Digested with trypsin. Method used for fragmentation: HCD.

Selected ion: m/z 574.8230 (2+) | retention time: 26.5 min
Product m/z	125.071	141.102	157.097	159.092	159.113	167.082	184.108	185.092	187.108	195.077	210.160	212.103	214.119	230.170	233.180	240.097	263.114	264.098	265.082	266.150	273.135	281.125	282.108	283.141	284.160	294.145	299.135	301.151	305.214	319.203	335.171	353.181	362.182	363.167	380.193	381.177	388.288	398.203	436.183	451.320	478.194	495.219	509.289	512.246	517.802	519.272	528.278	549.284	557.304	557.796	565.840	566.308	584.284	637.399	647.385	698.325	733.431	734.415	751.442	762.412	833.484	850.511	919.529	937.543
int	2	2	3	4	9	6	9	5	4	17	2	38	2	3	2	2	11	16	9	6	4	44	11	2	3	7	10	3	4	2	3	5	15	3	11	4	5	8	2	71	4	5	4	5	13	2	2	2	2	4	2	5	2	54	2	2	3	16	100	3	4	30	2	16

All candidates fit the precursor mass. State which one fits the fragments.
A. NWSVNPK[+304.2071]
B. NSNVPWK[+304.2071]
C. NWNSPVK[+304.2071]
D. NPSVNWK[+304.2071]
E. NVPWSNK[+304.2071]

D, peptide NPSVNWK[+304.2071]. The counts of b and y ions that match are 3 for A, 5 for B, 3 for C, 11 for D and 5 for E.

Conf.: confident
Fragment annotation: PS-CO internal (157.097); Imm-W (159.092); SV-CO internal (159.113); PS-H2O internal (167.082); a(2)+ (184.108); PS internal (185.092); SV internal (187.108); b(2)-NH3+ (195.077); b(2)+ (212.103); VN internal (214.119); PSV-H2O internal (266.150); b(3)-H2O+ (281.125); b(3)-NH3+ (282.108); SVN-H2O internal (283.141); PSV internal (284.160); b(3)+ (299.135); SVN internal (301.151); whole tag (305.214); b(4)-H2O+ (380.193); b(4)-NH3+ (381.177); b(4)+ (398.203); y(1)+ (451.320); b(5)-NH3+ (495.219); y(6)-NH3++ (509.289); b(5)+ (512.246); y(6)++ (517.802); precursor-NH3++ (566.308); PSVNW internal (584.284); y(2)+ (637.399); b(6)+ (698.325); y(3)-H2O+ (733.431); y(3)-NH3+ (734.415); y(3)+ (751.442); y(4)-NH3+ (833.484); y(4)+ (850.511); y(5)-H2O+ (919.529); y(5)+ (937.543)